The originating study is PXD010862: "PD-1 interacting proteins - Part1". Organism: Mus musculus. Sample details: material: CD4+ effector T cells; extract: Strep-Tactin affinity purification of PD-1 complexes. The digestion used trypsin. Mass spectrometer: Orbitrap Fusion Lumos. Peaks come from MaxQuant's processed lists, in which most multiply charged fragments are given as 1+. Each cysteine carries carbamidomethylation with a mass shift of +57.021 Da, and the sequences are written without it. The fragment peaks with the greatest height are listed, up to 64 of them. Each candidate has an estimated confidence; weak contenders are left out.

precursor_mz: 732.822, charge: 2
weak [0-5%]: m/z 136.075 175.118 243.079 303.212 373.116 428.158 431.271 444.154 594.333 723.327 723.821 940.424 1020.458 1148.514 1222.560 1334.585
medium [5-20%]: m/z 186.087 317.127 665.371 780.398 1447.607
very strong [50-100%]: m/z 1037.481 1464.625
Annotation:
m/z 175.118: y1
m/z 303.212: y2
m/z 431.271: y3
m/z 594.333: y4
m/z 665.371: y5
m/z 780.398: y6
m/z 940.424: y7
m/z 1037.481: y8
m/z 1222.560: y10
m/z 243.079: b2
m/z 428.158: b4
m/z 1020.458: y8-NH3
m/z 1148.514: y9-NH3
m/z 1464.625: p
m/z 186.087: int. GQ
m/z 317.127: int. MGQ
m/z 373.116: int. PCD
m/z 444.154: int. PCDA
m/z 136.075: imm(Y)
Rank 1: [-17.0265]-QMGQPCDAYQKR
Chance of being right: 0.99
Modifications: cyclisation to pyroglutamate on the N-terminus; Theoretical neutral mass: 1463.6286 Da; Explained intensity: 94%; Source protein: Desmoplakin (Dsp, E9Q557); Location: 142-153; Observed mass: 1463.629 Da; Order not shown by the fragments: Q1-M2, G3-Q4